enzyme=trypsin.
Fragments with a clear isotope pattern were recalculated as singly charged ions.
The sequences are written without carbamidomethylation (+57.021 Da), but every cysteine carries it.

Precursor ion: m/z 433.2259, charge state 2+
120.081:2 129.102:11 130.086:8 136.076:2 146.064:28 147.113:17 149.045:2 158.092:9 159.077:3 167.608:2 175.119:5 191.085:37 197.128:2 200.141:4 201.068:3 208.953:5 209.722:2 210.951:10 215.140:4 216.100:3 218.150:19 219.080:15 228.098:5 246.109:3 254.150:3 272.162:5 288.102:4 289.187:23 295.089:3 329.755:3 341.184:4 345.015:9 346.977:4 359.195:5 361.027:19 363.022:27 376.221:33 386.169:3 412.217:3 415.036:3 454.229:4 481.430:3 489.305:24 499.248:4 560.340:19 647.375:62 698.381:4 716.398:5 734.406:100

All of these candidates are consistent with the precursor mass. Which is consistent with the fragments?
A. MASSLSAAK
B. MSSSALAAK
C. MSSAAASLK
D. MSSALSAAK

Answer: D

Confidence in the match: near certain
Peak identities: 147.113: y1+, 218.150: y2+, 289.187: y3+, 376.221: y4+, 489.305: y5+, 560.340: y6+, 647.375: y7+, 734.406: y8+, 219.080: b2+, 129.102: y1-H2O+, 130.086: y1-NH3+, 200.141: y2-H2O+, 272.162: y3-NH3+, 359.195: y4-NH3+, 716.398: y8-H2O+, 201.068: b2-H2O+, 288.102: b3-H2O+, 191.085: a2+, 159.077: SA internal, 228.098: SSA-H2O internal, 246.109: SSA internal